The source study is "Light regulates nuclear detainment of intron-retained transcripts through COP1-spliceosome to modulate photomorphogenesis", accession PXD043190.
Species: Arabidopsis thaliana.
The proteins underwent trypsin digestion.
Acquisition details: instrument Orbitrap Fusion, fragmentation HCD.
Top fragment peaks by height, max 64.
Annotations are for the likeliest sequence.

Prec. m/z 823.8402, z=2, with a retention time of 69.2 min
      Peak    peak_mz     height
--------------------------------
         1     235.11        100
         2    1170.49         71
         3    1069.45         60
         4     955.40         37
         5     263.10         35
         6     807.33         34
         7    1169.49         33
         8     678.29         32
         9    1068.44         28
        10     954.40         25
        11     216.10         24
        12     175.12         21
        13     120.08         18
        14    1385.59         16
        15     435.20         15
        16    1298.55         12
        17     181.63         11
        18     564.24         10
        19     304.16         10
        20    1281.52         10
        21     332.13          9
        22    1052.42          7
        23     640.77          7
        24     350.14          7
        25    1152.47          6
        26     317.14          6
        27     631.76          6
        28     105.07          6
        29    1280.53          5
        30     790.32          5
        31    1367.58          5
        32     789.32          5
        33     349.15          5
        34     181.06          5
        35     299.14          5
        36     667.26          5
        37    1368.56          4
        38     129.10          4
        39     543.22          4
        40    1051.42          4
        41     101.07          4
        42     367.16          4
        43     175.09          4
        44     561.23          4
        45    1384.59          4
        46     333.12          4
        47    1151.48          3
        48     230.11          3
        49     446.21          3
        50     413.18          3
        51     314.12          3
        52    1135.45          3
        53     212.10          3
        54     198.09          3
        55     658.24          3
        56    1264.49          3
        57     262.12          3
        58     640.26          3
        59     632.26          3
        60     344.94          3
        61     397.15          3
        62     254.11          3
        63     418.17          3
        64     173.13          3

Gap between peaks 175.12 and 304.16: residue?
The spacing comes out at 129.04. That corresponds to glutamate (E), residue mass 129.04.

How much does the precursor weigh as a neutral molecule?
1645.666 Da = 2 × (m/z − 1.00728).

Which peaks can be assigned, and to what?
m/z 175.12: y1 +R
m/z 304.16: y2 +E
m/z 435.20: y3 +M
m/z 564.24: y4 +E
m/z 678.29: y5 +N
m/z 807.33: y6 +E
m/z 954.40: y7 +F
m/z 1068.44: y8 +N
m/z 1169.49: y9 +T
m/z 1384.59: y11 +SQ
m/z 263.10: b2 +DF
m/z 350.14: b3 +S
m/z 418.17: y3-NH3
m/z 789.32: y6-H2O
m/z 1051.42: y8-NH3
m/z 1151.48: y9-H2O
m/z 1152.47: y9-NH3
m/z 1280.53: y10-NH3
m/z 332.13: b3-H2O
m/z 561.23: b5-H2O
m/z 235.11: a2
m/z 198.09: int SQ-H2O
m/z 212.10: int QT-H2O
m/z 216.10: int SQ
m/z 230.11: int QT
m/z 262.12: int NF
m/z 299.14: int SQT-H2O
m/z 317.14: int SQT
m/z 101.07: immonium Q
m/z 120.08: immonium F
m/z 790.32: y6-H2O isotope

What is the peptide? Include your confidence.
  DFSQTNFENEMER [99%]

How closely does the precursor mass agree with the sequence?
The theoretical m/z is 823.8412, which gives an error of -1.2 ppm.

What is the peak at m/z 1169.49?
It is y9 at m/z 1169.49: the last 9 residues (TNFENEMER), charge 1+.

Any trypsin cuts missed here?
No, none.

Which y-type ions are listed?
y1, y2, y3, y4, y5, y6, y7, y8, y9 and y11.